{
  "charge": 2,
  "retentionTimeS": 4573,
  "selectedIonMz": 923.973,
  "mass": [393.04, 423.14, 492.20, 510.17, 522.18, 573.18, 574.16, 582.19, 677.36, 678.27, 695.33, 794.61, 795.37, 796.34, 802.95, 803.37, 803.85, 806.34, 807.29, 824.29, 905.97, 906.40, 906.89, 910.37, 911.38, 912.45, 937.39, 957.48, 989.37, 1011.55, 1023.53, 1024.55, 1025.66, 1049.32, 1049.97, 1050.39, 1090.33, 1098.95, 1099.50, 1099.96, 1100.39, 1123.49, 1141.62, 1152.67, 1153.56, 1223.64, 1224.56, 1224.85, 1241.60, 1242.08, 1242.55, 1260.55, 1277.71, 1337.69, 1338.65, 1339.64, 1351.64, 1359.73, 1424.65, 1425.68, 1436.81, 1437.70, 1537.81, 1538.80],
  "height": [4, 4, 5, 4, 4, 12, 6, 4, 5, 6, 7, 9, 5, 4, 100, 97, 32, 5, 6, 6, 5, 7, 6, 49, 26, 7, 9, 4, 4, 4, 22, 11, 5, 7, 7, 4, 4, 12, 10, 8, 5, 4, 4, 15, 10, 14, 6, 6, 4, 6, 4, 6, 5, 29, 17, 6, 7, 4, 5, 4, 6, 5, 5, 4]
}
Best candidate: ELPAVNAEIDGTDVIYK - 99%
Modified residues: none
Backbone bonds with an ion: 11 of 16
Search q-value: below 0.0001
Measured neutral mass: 1845.931 Da
What each peak is: y_3 at 423.14 | y_4 at 522.18 | y_7 at 795.37 | y_8 at 910.37 | y_9 at 1023.53 | y_10 at 1152.67 | y_11 at 1223.64 | y_12 at 1337.69 | y_13 at 1436.81 | y_15++ at 802.95 | b_5 at 510.17 | b_7 at 695.33 | b_8 at 824.29 | b_9 at 937.39 | b_14 at 1424.65 | b_15 at 1537.81 | b_5-H2O at 492.20 | b_7-H2O at 677.36 | b_7-NH3 at 678.27 | b_8-H2O at 806.34 | b_8-NH3 at 807.29 | y_8 isotope at 911.38 | y_9 isotope at 1024.55 | y_10 isotope at 1153.56 | y_11 isotope at 1224.56 | y_12 isotope at 1338.65 | b_14 isotope at 1425.68 | y_13 isotope at 1437.70 | b_15 isotope at 1538.80

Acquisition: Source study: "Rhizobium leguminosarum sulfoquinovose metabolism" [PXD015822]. The sample is from Rhizobium cf. leguminosarum. Experimental condition: material: whole cell lysate; treatment: sulfoquinovose. Protease for the digest: trypsin. The instrument was LTQ Orbitrap Elite, and the fragmentation method was CID. The fragment scans are low resolution (about ±0.5 m/z).